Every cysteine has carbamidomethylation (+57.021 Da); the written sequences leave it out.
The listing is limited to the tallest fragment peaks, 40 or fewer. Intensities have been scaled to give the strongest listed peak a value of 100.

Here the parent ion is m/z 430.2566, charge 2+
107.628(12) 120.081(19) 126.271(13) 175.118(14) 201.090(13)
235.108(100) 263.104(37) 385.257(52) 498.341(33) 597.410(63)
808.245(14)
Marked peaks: 235.108 a2, 597.410 y5, 385.257 y3, 263.104 b2, 498.341 y4, 120.081 immonium F, 175.118 y1
Putative peptide: DFVLPIR
Certainty: 0.98
Monoisotopic mass: 858.4963 Da
Share of listed intensity explained: 86%
Bond coverage: 4 of 6
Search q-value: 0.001
Neutral mass: 858.499 Da
Residues whose order the peaks leave open: D1-F2, P5-I6

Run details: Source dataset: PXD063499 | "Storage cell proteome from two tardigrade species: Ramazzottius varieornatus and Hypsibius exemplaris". Species in the dataset: Ramazzottius varieornatus and Hypsibius exemplaris. The sample: material: storage cells; treatment: starved 48 h. Protease used: trypsin. Spectra were acquired by HCD fragmentation; the instrument was Orbitrap Exploris 480.